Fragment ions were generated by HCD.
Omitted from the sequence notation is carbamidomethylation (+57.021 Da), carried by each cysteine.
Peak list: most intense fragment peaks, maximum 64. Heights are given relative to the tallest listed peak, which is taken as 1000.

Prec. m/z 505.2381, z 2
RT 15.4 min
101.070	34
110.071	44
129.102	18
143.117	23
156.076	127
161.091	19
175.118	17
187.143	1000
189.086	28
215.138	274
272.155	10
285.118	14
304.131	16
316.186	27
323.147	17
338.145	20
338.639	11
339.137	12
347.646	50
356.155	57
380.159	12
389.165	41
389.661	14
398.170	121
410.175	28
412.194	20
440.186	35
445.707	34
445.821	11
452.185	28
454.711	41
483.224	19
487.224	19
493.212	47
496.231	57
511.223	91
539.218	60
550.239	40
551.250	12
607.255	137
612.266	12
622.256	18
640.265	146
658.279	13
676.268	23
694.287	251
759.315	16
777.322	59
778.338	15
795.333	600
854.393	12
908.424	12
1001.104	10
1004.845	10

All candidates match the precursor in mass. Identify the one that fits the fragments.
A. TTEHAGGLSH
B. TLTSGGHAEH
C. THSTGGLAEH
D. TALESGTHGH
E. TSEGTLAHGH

TLTSGGHAEH, choice B. b and y ions matched in the spectrum: 4 for A, 16 for B, 6 for C, 4 for D and 5 for E.

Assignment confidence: 99%
Marked peaks:
H immonium	110.071
y1+	156.076
TS-CO internal	161.091
a2+	187.143
TS internal	189.086
b2+	215.138
y2+	285.118
y6++	304.131
b3+	316.186
GGHA internal	323.147
y3-H2O+	338.145
y7-H2O++	338.639
SGGH internal	339.137
y7++	347.646
y3+	356.155
y8-H2O++	389.165
y8++	398.170
y9-H2O++	445.707
y9++	454.711
y4+	493.212
parent-H2O++	496.231
y5+	550.239
y6+	607.255
y7+	694.287
y8-H2O+	777.322
y8+	795.333
b9+	854.393
y9+	908.424